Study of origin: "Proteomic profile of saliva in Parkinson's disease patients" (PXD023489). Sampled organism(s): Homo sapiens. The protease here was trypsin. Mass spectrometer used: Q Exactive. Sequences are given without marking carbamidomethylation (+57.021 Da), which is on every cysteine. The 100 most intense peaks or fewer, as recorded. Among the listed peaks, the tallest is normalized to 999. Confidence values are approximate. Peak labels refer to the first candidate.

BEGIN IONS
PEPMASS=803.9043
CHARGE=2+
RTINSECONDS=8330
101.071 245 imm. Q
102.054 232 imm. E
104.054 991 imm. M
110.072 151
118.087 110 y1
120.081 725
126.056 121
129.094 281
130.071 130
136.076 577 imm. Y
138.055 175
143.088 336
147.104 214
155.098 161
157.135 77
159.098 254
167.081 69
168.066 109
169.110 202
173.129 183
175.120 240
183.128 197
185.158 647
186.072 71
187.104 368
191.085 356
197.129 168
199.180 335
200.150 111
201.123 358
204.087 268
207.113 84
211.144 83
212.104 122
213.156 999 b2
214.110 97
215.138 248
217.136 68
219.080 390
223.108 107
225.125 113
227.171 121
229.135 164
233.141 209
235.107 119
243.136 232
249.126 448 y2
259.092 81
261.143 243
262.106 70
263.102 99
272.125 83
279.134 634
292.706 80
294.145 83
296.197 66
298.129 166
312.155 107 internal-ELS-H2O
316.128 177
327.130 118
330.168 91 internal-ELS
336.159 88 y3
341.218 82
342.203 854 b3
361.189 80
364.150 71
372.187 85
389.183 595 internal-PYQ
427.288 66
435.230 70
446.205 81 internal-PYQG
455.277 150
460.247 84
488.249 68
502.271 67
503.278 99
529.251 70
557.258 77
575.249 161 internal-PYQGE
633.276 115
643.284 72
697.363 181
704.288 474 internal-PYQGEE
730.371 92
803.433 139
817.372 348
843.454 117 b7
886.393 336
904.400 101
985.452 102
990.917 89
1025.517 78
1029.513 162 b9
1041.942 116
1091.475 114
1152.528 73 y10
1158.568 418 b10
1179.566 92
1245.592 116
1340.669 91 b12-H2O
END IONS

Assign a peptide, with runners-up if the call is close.
#1 VLELPYQGEELSMV 99%